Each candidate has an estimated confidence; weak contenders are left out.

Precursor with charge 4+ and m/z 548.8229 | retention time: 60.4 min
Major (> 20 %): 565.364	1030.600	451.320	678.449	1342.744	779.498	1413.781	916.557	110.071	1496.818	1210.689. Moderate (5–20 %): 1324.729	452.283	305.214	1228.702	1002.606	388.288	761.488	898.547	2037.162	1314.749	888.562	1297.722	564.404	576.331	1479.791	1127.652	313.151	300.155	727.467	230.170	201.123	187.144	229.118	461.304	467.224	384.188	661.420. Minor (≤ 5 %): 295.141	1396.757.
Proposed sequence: [+304.2071]-FLITHNPTNATLNK[+304.2071] (0.95)
PTMs: a TMTpro tag on the N-terminus and a TMTpro tag on K14
Elemental formula: C87[13C]14H164N22[15N]4O27
Theoretical neutral mass: 2191.2610 Da
Error: +0.7 ppm
Matched intensity: 87%
Cleavages seen: 11 of 13
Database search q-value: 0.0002
Order not shown by the fragments: T11-N13
Peak annotations:
- 110.071: immonium H
- 295.141: int NPT-H2O
- 305.214: tag ion
- 313.151: int NPT
- 384.188: int PTNA
- 451.320: y1
- 452.283: b1
- 565.364: b2
- 661.420: y3-NH3
- 678.449: b3
- 761.488: b4-H2O
- 779.498: b4
- 888.562: a5
- 898.547: b5-H2O
- 916.557: b5
- 1002.606: a6
- 1030.600: b6
- 1127.652: b7
- 1210.689: b8-H2O
- 1228.702: b8
- 1314.749: a9
- 1324.729: b9-H2O
- 1342.744: b9
- 1396.757: b10-NH3
- 1413.781: b10
- 1496.818: b11-H2O

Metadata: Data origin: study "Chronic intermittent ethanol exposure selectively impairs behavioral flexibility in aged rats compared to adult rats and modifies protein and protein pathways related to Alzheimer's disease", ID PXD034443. Organism of origin: Rattus norvegicus. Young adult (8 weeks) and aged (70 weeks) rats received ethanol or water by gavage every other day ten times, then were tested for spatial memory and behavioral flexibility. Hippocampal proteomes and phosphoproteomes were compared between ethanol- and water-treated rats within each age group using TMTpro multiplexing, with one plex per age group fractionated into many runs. Enzyme used for proteolysis: trypsin. Mass spectrometer used: Q Exactive HF.